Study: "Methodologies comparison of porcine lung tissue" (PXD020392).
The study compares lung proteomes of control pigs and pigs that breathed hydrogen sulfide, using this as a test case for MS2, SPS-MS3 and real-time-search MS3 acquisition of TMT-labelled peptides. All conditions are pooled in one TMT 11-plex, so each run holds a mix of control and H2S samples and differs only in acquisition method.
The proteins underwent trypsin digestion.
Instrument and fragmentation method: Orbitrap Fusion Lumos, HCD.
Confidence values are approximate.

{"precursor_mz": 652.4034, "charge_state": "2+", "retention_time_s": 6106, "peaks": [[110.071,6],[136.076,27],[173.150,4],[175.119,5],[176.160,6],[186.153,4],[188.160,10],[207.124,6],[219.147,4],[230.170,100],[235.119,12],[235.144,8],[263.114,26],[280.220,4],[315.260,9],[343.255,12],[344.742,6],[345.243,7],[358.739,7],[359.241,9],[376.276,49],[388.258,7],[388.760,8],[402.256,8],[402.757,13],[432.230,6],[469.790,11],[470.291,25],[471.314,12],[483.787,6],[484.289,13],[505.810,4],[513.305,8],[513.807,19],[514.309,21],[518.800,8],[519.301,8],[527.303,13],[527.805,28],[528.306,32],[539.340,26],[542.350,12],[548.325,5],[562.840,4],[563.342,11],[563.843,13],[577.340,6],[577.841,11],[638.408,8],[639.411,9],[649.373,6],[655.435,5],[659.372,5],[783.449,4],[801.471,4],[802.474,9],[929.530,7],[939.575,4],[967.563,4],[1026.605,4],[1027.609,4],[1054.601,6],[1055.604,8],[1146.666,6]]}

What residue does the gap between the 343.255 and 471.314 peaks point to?
Between the peaks lies a gap of 128.059, matching glutamine (Q), for which the residue mass is 128.059.

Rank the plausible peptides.
1. [TMT6plex]-LQALTGDK[TMT6plex]: 0.99

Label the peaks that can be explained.
  230.170 whole tag
  315.260 a_1
  343.255 b_1
  376.276 y_1
  471.314 b_2
  542.350 b_3
  548.325 y_3
  638.408 b_4-17
  649.373 y_4
  655.435 b_4

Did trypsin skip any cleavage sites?
No missed cleavages.